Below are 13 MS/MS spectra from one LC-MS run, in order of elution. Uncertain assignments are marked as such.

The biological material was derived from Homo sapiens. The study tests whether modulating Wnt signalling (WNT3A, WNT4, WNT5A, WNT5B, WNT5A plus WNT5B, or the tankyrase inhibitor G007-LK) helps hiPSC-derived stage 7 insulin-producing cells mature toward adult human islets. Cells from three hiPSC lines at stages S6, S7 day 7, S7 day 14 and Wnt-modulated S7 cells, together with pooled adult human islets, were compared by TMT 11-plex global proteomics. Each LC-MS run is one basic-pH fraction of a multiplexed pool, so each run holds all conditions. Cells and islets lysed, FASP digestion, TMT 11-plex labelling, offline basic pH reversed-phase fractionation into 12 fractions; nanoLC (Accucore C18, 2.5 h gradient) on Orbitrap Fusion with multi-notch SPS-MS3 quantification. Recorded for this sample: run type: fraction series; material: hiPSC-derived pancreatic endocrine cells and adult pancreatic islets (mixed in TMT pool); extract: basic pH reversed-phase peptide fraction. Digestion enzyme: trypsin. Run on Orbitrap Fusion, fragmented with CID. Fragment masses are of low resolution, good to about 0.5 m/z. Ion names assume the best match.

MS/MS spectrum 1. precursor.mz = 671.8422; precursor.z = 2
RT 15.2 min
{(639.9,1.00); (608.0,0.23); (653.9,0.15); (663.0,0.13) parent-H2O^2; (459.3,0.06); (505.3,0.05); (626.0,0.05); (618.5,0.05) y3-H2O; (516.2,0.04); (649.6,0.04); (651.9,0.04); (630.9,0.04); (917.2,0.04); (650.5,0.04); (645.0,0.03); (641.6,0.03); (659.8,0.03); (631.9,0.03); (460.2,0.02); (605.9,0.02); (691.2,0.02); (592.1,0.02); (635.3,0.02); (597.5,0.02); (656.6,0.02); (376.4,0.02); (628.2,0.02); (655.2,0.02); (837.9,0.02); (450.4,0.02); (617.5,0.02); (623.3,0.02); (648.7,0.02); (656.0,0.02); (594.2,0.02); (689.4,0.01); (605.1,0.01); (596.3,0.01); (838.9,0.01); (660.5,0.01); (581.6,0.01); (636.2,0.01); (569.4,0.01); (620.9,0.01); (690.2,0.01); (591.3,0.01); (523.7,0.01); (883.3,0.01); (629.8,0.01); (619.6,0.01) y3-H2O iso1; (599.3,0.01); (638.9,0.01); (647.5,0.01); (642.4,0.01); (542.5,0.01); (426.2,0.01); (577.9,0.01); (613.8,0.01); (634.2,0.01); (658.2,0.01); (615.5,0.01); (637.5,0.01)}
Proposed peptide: [+229.1629]-M[+15.9949]QSDMEK[+229.1629] - 85% / other - 15%
Protein's organism: Homo sapiens

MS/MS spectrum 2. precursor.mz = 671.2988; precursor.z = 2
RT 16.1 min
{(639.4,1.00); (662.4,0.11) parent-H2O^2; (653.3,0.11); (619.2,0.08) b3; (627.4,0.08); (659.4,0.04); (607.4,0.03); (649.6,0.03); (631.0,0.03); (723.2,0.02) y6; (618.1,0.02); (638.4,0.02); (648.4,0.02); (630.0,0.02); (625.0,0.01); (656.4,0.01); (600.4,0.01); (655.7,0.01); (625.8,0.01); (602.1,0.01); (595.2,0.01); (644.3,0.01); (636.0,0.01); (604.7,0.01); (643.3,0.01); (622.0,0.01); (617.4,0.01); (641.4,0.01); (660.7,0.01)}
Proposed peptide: [+229.1629]-C[+57.0215]NDMM[+15.9949]NVGR - 30% / [+229.1629]-C[+57.0215]NDM[+15.9949]MNVGR - 30% / other - 40%

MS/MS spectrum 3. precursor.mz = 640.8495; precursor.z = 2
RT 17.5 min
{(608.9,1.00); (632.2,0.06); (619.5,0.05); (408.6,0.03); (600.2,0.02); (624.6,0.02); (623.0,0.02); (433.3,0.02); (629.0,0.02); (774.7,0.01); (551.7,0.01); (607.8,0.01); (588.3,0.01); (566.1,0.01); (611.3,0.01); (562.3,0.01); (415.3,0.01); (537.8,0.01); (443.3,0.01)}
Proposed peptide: [+229.1629]-NVM[+15.9949]EEGK[+229.1629] - 90%
Protein's organism: Homo sapiens

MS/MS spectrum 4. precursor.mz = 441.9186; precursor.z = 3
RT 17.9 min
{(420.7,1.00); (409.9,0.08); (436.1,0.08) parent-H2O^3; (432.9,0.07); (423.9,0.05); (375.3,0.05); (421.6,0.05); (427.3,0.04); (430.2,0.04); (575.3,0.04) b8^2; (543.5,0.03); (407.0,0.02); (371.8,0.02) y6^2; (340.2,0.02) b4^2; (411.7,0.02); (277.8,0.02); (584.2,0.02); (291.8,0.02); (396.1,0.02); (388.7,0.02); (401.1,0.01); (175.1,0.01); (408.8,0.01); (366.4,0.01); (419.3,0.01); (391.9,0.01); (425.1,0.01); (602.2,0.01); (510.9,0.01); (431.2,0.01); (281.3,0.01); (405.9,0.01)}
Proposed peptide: [+229.1629]-RPVPPPM[+15.9949]ER - 90%
Protein's organism: Homo sapiens

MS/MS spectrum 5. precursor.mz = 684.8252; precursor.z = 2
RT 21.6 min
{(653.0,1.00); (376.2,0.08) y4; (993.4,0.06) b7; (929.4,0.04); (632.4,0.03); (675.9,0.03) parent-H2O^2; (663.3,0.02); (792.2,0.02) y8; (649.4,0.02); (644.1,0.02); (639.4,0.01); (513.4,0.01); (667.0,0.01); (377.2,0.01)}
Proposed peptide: [+229.1629]-M[+15.9949]AEFGPDSGGR - 90%
Protein's organism: Homo sapiens

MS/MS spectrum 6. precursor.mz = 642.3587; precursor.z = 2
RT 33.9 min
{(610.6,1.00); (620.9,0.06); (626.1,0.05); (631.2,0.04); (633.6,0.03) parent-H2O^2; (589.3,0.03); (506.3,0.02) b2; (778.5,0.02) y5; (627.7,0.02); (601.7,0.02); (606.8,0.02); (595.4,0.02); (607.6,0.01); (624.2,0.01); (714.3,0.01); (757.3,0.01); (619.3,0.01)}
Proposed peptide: [+229.1629]-FEM[+15.9949]PASK[+229.1629] - 90%
Protein's organism: Homo sapiens

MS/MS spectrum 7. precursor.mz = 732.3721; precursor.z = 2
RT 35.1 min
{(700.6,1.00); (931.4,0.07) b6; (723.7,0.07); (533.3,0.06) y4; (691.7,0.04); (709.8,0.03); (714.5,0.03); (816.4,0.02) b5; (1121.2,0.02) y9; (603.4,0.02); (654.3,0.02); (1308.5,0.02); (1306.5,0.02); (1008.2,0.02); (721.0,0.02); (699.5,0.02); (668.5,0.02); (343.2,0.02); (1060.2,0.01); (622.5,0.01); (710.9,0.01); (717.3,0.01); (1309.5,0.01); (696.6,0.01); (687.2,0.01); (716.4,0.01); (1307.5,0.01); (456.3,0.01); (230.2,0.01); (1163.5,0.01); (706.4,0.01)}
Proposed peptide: [+229.1629]-LLC[+57.0215]AEDEQTR - 90%
Protein's organism: Homo sapiens

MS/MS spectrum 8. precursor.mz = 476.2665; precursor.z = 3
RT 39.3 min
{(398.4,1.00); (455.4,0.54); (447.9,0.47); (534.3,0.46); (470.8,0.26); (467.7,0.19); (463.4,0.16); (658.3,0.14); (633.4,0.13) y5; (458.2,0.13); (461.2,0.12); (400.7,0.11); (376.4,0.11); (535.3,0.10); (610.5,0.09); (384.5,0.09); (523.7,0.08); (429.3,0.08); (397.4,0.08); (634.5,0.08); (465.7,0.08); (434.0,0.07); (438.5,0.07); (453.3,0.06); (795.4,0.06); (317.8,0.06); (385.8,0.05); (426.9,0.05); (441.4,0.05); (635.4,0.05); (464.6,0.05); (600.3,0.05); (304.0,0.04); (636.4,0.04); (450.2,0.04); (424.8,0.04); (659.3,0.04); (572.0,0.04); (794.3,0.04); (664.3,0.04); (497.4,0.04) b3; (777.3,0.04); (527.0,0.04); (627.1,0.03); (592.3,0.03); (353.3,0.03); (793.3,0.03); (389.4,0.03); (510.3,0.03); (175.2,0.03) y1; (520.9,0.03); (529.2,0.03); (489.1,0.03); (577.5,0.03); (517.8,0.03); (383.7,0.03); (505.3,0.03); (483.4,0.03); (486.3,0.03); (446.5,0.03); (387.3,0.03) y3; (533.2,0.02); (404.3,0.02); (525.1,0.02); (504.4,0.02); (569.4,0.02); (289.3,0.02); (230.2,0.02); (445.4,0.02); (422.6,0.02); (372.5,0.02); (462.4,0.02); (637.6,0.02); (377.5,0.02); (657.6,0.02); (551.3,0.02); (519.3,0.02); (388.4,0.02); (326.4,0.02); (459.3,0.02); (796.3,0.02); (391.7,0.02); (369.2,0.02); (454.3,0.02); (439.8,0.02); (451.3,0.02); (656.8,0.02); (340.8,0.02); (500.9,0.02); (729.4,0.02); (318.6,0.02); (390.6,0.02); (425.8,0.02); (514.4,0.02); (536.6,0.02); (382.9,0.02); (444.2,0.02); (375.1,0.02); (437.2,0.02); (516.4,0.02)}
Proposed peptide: [+229.1629]-GLPHC[+57.0215]M[+15.9949]VIVR - 90%
Protein's organism: Homo sapiens

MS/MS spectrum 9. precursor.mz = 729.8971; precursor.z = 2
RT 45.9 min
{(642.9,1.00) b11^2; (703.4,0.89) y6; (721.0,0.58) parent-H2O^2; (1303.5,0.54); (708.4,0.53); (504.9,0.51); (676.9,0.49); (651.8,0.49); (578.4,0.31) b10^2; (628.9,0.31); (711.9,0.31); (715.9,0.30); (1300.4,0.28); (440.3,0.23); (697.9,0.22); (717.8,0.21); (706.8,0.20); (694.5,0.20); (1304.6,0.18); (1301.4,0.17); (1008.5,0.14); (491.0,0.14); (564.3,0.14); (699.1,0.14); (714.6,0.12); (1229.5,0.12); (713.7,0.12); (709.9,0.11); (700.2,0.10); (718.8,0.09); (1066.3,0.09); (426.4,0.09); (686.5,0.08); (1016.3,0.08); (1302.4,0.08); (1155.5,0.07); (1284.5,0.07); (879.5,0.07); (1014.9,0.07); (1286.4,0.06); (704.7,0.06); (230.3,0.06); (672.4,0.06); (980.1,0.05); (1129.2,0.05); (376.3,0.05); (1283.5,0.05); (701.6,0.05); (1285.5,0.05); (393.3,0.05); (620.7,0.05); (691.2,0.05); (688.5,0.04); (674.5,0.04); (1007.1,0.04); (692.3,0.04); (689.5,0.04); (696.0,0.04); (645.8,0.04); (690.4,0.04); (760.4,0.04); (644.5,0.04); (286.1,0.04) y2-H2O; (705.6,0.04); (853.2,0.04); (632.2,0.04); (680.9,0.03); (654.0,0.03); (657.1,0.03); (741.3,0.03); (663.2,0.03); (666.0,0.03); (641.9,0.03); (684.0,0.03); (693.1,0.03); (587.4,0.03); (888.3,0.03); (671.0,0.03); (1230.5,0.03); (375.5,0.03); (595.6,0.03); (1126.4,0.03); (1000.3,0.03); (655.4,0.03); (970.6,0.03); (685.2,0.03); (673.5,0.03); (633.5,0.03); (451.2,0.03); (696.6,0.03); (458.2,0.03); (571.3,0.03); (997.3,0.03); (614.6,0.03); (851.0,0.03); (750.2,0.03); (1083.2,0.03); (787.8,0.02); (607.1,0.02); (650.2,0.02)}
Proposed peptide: [+229.1629]-GEAGVIGERGER - 50% / other - 50%

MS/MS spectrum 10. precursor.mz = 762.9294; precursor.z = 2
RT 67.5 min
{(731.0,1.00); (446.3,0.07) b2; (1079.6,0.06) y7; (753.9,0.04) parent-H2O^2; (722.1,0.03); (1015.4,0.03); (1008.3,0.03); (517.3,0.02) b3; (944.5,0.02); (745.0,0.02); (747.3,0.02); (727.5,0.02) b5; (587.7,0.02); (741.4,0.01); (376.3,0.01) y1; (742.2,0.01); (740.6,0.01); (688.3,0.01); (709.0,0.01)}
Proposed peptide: [+229.1629]-TDAPLM[+15.9949]QFK[+229.1629] - 90%
Protein's organism: Homo sapiens

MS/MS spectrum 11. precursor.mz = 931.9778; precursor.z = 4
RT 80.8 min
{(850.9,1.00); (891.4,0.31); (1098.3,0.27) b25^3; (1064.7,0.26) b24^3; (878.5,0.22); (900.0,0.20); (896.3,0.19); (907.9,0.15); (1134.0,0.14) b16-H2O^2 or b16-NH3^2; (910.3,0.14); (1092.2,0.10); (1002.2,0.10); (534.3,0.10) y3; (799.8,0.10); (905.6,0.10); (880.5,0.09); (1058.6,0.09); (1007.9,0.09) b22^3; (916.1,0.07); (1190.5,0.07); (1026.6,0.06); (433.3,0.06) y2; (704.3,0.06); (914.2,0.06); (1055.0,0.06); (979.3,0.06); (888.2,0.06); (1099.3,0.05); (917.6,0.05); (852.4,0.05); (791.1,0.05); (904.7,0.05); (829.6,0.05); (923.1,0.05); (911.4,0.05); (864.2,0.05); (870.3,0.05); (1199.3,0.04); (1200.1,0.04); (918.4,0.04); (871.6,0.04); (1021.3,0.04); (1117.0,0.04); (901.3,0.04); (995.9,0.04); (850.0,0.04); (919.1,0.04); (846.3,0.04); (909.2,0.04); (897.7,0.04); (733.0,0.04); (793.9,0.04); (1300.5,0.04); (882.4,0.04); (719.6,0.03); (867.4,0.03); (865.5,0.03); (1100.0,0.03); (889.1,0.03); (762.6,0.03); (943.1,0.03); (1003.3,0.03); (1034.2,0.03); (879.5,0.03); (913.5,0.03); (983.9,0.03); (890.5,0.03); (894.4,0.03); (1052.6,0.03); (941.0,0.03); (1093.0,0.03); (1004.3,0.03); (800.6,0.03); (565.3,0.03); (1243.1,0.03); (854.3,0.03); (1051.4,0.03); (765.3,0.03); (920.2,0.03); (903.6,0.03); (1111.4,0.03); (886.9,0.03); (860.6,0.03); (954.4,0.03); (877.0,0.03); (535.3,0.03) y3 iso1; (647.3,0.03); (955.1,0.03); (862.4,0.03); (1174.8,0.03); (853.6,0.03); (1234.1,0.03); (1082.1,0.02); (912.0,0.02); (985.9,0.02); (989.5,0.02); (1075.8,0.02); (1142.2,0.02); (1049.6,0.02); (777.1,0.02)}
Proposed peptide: [+229.1629]-LK[+229.1629]QYHPVVEATQNTESNSNM[+15.9949]DC[+57.0215]GLTGK[+229.1629] - 99%
Protein's organism: Homo sapiens

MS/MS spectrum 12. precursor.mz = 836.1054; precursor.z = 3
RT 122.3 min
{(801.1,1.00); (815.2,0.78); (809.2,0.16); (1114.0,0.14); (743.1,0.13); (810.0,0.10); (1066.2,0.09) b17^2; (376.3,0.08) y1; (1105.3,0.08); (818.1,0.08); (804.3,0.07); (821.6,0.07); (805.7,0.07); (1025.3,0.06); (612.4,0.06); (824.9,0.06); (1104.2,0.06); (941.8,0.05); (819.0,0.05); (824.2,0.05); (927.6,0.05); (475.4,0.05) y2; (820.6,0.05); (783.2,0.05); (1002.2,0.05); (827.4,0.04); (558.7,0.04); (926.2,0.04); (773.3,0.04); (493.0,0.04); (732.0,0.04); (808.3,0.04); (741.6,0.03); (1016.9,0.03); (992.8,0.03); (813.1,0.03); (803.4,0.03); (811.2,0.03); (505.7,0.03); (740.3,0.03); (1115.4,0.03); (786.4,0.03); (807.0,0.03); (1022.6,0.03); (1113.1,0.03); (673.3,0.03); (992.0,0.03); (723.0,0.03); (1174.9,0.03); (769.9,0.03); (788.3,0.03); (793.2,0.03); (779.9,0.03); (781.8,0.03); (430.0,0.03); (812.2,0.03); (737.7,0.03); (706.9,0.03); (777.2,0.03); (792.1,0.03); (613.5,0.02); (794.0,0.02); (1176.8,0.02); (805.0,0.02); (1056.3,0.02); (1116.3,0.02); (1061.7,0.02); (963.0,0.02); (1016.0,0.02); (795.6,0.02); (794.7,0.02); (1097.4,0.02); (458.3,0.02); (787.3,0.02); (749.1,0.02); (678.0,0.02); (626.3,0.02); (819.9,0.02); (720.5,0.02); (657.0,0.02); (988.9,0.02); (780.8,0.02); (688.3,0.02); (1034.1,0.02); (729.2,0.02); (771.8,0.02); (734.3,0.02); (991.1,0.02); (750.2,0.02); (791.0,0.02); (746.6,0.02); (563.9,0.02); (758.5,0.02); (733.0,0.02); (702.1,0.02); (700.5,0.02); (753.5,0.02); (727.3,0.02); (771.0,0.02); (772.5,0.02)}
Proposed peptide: [+229.1629]-VEGPSEYIM[+15.9949]ETVDAQHVK[+229.1629] - 90%
Protein's organism: Homo sapiens

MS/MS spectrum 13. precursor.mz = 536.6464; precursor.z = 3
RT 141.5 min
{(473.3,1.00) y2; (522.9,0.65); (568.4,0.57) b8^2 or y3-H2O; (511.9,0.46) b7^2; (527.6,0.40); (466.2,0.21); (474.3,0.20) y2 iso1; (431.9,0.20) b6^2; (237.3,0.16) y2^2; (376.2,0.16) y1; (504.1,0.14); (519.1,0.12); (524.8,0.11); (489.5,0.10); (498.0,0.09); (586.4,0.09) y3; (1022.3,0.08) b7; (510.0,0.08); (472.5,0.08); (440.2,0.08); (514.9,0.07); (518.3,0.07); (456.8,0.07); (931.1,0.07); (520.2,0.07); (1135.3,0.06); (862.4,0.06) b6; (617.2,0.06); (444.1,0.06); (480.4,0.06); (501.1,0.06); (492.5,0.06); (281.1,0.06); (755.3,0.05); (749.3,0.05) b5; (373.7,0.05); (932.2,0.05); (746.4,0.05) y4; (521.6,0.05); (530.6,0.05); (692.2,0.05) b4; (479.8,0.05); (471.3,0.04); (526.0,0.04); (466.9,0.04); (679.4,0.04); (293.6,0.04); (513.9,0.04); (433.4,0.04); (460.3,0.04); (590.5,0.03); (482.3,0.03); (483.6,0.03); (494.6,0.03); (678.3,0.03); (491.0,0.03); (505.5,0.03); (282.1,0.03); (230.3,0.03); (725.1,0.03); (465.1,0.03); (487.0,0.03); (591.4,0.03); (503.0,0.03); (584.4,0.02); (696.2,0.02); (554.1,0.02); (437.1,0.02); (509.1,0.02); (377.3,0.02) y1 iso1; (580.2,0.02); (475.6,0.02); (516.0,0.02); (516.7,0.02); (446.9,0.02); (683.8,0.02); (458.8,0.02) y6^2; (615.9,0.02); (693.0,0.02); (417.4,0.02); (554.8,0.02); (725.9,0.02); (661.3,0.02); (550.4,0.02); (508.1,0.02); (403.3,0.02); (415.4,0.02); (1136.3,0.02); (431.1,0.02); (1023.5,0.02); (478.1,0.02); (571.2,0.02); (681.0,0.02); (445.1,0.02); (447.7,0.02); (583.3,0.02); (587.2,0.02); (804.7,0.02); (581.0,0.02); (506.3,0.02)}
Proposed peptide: [+229.1629]-DAYIGLC[+57.0215]LPK[+229.1629] - 99%
Protein's organism: Homo sapiens